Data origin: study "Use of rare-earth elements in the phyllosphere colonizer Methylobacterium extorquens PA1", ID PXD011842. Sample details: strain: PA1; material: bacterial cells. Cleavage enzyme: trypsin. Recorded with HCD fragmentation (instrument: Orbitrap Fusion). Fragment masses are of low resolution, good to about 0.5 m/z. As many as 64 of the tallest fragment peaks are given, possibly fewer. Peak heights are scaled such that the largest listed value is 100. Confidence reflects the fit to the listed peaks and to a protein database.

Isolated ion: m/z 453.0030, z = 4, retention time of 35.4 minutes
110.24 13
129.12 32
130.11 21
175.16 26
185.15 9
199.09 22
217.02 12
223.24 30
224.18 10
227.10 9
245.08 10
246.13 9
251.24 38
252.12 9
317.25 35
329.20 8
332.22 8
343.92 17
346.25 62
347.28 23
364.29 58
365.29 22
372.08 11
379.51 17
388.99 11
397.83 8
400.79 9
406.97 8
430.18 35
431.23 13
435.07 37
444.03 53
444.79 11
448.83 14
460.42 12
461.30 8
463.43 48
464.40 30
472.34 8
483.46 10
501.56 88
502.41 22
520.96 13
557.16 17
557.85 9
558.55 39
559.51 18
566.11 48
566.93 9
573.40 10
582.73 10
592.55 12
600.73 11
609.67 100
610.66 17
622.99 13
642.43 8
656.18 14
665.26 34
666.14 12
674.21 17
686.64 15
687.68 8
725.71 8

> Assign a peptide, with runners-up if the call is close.
HILVESEDEAKKIAAR 99%

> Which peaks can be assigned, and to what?
175.16 [y1], 317.25 [y3], 430.18 [y4], 558.55 [y5], 686.64 [y6], 343.92 [y6^2], 444.03 [y8^2], 501.56 [y9^2], 566.11 [y10^2], 609.67 [y11^2], 251.24 [b2], 364.29 [b3], 463.43 [b4], 346.25 [b3-H2O], 223.24 [a2], 431.23 [y4+i], 559.51 [y5+i], 687.68 [y6+i]

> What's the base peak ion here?
m/z 609.67 is y11^2: the last 11 residues (SEDEAKKIAAR), charge 2+.

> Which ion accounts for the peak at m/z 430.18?
Ion y4 is the peak at m/z 430.18: the last 4 residues (IAAR), charge 1+.